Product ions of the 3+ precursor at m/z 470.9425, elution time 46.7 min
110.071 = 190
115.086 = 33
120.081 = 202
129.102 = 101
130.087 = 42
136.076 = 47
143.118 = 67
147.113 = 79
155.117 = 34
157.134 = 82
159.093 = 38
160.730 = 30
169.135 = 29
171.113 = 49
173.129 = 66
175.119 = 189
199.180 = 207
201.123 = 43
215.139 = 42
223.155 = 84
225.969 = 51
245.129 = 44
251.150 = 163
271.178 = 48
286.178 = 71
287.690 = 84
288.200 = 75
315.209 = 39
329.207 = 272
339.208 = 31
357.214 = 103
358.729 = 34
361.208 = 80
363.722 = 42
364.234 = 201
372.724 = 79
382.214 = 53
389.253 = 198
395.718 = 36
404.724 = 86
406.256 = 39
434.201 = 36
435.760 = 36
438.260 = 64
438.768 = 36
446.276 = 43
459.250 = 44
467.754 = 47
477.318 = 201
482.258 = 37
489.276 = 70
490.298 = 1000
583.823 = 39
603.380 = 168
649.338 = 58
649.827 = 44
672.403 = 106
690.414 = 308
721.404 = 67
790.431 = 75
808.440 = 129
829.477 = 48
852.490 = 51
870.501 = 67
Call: LIHLPM(ox)SLTTLR - very high
Modifications: oxidation on M6
Elemental formula: C63H111N17O17S
Theoretical neutral mass: 1409.8065 Da
Intensity explained: 64%
Residues whose order the peaks leave open: L1-H3
Fragment ions:
110.071 = 190 <imm H>
115.086 = 33 <?>
120.081 = 202 <?>
129.102 = 101 <?>
130.087 = 42 <?>
136.076 = 47 <?>
143.118 = 67 <?>
147.113 = 79 <?>
155.117 = 34 <?>
157.134 = 82 <?>
159.093 = 38 <?>
160.730 = 30 <?>
169.135 = 29 <?>
171.113 = 49 <?>
173.129 = 66 <int(SL-CO)>
175.119 = 189 <y1>
199.180 = 207 <a2>
201.123 = 43 <int(SL)>
215.139 = 42 <int(LT)>
223.155 = 84 <int(IH-CO)>
225.969 = 51 <?>
245.129 = 44 <?>
251.150 = 163 <int(IH)>
271.178 = 48 <y2-NH3>
286.178 = 71 <?>
287.690 = 84 <b5²⁺>
288.200 = 75 <y2>
315.209 = 39 <?>
329.207 = 272 <?>
339.208 = 31 <?>
357.214 = 103 <?>
358.729 = 34 <?>
361.208 = 80 <b6²⁺>
363.722 = 42 <?>
364.234 = 201 <b3>
372.724 = 79 <?>
382.214 = 53 <?>
389.253 = 198 <y3>
395.718 = 36 <b7-H2O²⁺>
404.724 = 86 <b7²⁺>
406.256 = 39 <?>
434.201 = 36 <?>
435.760 = 36 <?>
438.260 = 64 <?>
438.768 = 36 <?>
446.276 = 43 <?>
459.250 = 44 <?>
467.754 = 47 <y8²⁺>
477.318 = 201 <b4>
482.258 = 37 <?>
489.276 = 70 <?>
490.298 = 1000 <y4>
583.823 = 39 <y10-H2O²⁺>
603.380 = 168 <y5>
649.338 = 58 <?>
649.827 = 44 <?>
672.403 = 106 <y6-H2O>
690.414 = 308 <y6>
721.404 = 67 <b6>
790.431 = 75 <b7-H2O>
808.440 = 129 <b7>
829.477 = 48 <?>
852.490 = 51 <?>
870.501 = 67 <y8-CH4SO>

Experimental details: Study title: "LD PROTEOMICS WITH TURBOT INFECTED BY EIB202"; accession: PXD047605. This sample is of Scophthalmus maximus origin. Sample details: material: liver lipid droplets; time: 48 hours post-injection; treatment: PBS injection (control). Peptides were generated by digestion with trypsin. Instrument: Q Exactive HF (fragmentation by HCD).